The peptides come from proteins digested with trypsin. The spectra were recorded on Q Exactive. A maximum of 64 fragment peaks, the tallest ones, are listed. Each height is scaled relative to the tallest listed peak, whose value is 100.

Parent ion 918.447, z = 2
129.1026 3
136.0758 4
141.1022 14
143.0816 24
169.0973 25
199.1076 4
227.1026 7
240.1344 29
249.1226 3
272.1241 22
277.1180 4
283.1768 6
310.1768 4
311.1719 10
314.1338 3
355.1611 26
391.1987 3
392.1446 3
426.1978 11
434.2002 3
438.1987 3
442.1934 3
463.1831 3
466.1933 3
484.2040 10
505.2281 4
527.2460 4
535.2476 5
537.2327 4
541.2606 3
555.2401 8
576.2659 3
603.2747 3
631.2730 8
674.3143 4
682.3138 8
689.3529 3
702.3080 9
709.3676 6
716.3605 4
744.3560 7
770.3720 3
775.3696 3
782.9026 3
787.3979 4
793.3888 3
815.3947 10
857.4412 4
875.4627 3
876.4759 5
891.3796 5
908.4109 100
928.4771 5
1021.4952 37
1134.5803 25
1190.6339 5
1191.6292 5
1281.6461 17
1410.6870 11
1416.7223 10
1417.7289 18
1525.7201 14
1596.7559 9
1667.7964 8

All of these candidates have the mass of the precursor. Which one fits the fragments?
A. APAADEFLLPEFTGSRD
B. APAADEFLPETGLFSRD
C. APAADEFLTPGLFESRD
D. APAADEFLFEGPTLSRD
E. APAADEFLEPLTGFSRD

Option A. Totals of matched b and y ions: 19 for A, 14 for B, 14 for C, 14 for D and 15 for E.

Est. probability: 0.99
Peak labels:
| m/z | ion |
|---|---|
| 434.2002 | y4 |
| 535.2476 | y5 |
| 682.3138 | y6 |
| 908.4109 | y8 |
| 1021.4952 | y9 |
| 1134.5803 | y10 |
| 1281.6461 | y11 |
| 1410.6870 | y12 |
| 1525.7201 | y13 |
| 1596.7559 | y14 |
| 1667.7964 | y15 |
| 169.0973 | b2 |
| 240.1344 | b3 |
| 311.1719 | b4 |
| 426.1978 | b5 |
| 555.2401 | b6 |
| 702.3080 | b7 |
| 815.3947 | b8 |
| 928.4771 | b9 |
| 891.3796 | y8-NH3 |
| 537.2327 | b6-H2O |
| 141.1022 | a2 |
| 283.1768 | a4 |
| 527.2460 | a6 |
| 674.3143 | a7 |
| 787.3979 | a8 |
| 143.0816 | AA internal |
| 199.1076 | PE-CO internal |
| 227.1026 | PE internal |
| 249.1226 | FT internal |
| 277.1180 | EF internal |
| 355.1611 | PAAD internal |
| 392.1446 | DEF internal |
| 463.1831 | ADEF internal |
| 484.2040 | PAADE internal |
| 505.2281 | DEFL internal |
| 631.2730 | PAADEF internal |